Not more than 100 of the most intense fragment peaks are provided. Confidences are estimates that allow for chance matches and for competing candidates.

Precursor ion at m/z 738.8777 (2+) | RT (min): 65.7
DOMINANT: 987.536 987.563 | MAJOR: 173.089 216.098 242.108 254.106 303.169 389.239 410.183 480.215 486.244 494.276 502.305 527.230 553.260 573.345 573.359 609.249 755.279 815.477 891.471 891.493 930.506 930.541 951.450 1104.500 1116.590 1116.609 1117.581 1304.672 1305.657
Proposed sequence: ATSTEGDEIALLEK (very strong, 99%)
Mods: none
Protein: Phosphoglycerate dehydrogenase (CHLRE_07g344550v5, A0A2K3DKU5)
Position in protein: 45-58
Stretches of unproven order: A1-T2, S3-T4, E8-I9, A10-L11, L12-K14
Peak assignments: b2 at 173.089, y3 at 389.239, y9(2+) at 494.276, y5 at 573.359, y7 at 815.477, y8 at 930.506, y9 at 987.536, y10 at 1116.590, y12 at 1304.672

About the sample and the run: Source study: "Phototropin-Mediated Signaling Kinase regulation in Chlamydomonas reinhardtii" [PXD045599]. The sample was sourced from Chlamydomonas reinhardtii. Phosphoproteomics of Chlamydomonas reinhardtii wild type and phototropin mutant cells to find kinases in the phototropin signaling pathway. Cells were dark acclimated and then exposed to blue light. Proteins were proteolysed with trypsin. Data were collected on TripleTOF 5600.